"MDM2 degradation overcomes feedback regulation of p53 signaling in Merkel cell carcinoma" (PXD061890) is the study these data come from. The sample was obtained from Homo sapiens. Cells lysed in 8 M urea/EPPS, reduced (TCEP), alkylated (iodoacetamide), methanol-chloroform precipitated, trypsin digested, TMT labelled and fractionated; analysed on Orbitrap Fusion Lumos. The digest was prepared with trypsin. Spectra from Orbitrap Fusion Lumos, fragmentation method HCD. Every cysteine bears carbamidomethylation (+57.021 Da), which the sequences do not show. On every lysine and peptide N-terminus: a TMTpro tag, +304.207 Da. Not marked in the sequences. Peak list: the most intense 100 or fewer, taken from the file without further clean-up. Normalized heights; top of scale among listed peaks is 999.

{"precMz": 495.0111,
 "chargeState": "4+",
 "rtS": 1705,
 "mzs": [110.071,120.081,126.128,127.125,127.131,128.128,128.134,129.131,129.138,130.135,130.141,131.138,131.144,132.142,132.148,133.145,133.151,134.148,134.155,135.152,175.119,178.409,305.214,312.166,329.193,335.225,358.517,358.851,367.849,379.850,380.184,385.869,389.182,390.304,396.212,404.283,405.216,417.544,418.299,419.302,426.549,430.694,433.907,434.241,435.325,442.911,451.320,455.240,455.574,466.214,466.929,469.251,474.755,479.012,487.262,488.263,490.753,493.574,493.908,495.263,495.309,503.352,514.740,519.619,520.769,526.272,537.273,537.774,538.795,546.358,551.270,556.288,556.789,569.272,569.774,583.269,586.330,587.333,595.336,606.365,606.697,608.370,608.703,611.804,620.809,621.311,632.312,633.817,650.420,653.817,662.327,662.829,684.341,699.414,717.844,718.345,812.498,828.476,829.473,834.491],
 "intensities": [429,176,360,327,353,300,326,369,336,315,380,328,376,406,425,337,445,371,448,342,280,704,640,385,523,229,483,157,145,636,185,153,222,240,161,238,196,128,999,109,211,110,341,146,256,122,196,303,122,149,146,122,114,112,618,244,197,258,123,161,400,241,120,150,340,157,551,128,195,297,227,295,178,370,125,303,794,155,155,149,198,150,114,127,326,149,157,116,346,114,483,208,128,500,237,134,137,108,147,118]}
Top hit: unassigned
Precursor neutral mass: 1976.015 Da